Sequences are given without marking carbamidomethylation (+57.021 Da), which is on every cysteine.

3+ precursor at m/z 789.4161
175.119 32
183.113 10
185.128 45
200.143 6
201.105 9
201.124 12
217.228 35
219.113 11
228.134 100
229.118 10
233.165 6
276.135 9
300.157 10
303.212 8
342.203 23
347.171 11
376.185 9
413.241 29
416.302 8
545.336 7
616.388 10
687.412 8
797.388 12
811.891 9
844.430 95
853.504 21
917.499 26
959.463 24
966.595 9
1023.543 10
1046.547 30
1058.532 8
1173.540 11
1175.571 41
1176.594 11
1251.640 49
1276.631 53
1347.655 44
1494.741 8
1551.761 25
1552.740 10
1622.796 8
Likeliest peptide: AILDLFAAGFATEEETAAEIKR, 0.99
Formula: C106H168N26O35
Calculated mass: 2365.2165 Da
Mass error: +4.2 ppm
Intensity explained: 53%
Cleavages seen: 16 of 21
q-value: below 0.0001
Measured neutral mass: 2365.226 Da
Residues whose order the peaks leave open: A1-I2, L3-D4, L5-A7, E15-T16
Matched peaks:
175.12 → y1
303.21 → y2
416.30 → y3
545.34 → y4
616.39 → y5
687.41 → y6
917.50 → y8
1046.55 → y9
1175.57 → y10
1276.63 → y11
1347.66 → y12
1494.74 → y13
1551.76 → y14
1622.80 → y15
811.89 → y15++
185.13 → b2
413.24 → b4
200.14 → y3-NH3++
201.12 → LD-CO internal
219.11 → FA internal
229.12 → LD internal
276.14 → AGF internal
342.20 → ILD internal
347.17 → FAAG internal
376.19 → DLF internal
Likely also present: LNLKLDGVINIDVDPACLVER/3 at m/z 789.43, with b2 228.13, y7 844.43, y8 959.46, b9 966.60, y9 1058.53

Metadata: Derived from Streptococcus mutans serotype C. Sample conditions: material: cytoplasmic membrane; medium: Terleckyj defined medium; genotype: sfp deletion. The digest was prepared with trypsin. Data acquired on Q Exactive HF.